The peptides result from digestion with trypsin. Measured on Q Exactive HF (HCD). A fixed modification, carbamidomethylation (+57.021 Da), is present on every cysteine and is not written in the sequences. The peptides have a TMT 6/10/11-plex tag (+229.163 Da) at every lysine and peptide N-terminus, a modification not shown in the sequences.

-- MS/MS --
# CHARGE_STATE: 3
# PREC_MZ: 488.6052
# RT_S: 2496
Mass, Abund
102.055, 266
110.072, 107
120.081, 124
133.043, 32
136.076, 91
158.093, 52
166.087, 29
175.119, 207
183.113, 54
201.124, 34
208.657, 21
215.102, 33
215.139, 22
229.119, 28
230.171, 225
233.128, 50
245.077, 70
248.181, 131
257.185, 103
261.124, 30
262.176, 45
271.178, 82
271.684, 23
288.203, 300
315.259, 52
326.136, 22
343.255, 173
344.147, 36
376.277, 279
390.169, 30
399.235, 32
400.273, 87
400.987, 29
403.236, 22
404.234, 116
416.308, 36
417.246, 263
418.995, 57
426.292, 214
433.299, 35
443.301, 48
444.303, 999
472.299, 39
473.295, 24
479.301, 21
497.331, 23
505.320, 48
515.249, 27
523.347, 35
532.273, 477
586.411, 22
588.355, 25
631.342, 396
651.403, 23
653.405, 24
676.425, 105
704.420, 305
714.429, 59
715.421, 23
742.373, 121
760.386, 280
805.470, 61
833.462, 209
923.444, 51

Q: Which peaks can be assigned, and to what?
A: imm E (102.055) | imm Y (136.076) | y_1-NH3 (158.093) | y_1 (175.119) | int(EV-CO) (201.124) | int(VD) (215.102) | int(EV) (229.119) | whole tag (230.171) | int(PY-CO) (233.128) | int(DE) (245.077) | int(PY) (261.124) | y_2-NH3 (271.178) | y_2 (288.203) | a_1 (315.259) | int(EVD-H2O) (326.136) | b_1 (343.255) | int(EVD) (344.147) | int(PYE) (390.169) | y_3-H2O (399.235) | a_2 (416.308) | y_3 (417.246) | b_2-H2O (426.292) | b_2 (444.303) | y_4-NH3 (515.249) | b_3-H2O (523.347) | y_4 (532.273) | y_5 (631.342) | a_4 (676.425) | b_4 (704.420) | y_6-H2O (742.373) | y_6 (760.386) | a_5 (805.470) | b_5 (833.462) | y_7 (923.444)

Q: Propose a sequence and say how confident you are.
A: LTPYEVDELR
Confidence: 0.99
Other candidates: none found

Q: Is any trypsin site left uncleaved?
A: None.

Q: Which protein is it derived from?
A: RNA helicase (Ddx17, A6HSS3), residues 65 to 74.